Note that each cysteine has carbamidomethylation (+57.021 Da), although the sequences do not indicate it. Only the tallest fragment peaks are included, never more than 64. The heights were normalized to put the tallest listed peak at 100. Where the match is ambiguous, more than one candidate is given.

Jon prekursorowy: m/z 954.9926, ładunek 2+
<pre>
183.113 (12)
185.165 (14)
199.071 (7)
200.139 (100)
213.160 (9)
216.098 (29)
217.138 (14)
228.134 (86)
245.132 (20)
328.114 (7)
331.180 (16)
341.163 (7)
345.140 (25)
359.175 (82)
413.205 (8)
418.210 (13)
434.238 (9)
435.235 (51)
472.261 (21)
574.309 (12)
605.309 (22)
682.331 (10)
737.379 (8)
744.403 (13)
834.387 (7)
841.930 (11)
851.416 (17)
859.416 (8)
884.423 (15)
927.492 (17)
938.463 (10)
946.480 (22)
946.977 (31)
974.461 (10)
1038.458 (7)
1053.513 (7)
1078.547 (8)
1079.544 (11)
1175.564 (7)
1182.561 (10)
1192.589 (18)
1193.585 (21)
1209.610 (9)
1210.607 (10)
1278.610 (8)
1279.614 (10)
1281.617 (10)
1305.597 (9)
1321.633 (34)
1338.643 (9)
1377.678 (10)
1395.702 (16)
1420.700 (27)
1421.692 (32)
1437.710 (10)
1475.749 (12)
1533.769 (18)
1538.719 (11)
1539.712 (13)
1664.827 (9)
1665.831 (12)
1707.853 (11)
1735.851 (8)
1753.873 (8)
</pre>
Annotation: {"435.235": "y3 +PYR", "1209.610": "y9", "605.309": "y9++", "1338.643": "y10 +E", "1437.710": "y11 +V", "228.134": "b2 +NL", "359.175": "b3 +M", "472.261": "b4 +L", "418.210": "y3-NH3", "574.309": "y4-NH3", "737.379": "y5-NH3", "851.416": "y6-NH3", "1078.547": "y8-NH3", "1192.589": "y9-NH3", "1321.633": "y10-NH3", "1420.700": "y11-NH3", "1533.769": "y12-NH3", "1664.827": "y13-NH3", "341.163": "b3-H2O", "859.416": "b14-NH3++", "200.139": "a2", "331.180": "a3", "946.480": "parent-NH3++", "185.165": "int. LV-CO", "213.160": "int. LV", "217.138": "int. LM-CO", "245.132": "int. LM", "946.977": "parent-NH3++ 13C", "1193.585": "y9-NH3 13C", "1210.607": "y9 13C", "1421.692": "y11-NH3 13C", "1665.831": "y13-NH3 13C"}
First choice: NLMLVENNLNYRPYR
Est. probability: 0.90
Modifications: none; Chemical formula: C84H133N25O24S; Intensity explained: 68%; Cleavages seen: 6 of 14; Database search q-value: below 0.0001; Source protein: Uncharacterized protein (LMXM_22_1640, E9AVZ6); Taxon: Leishmania mexicana; Measured neutral mass: 1907.971 Da

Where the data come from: The sample was prepared from Leishmania mexicana MHOM/GT/2001/U1103. Proteolysis was carried out with trypsin. Fragmentation was carried out by HCD, with Q Exactive as the instrument.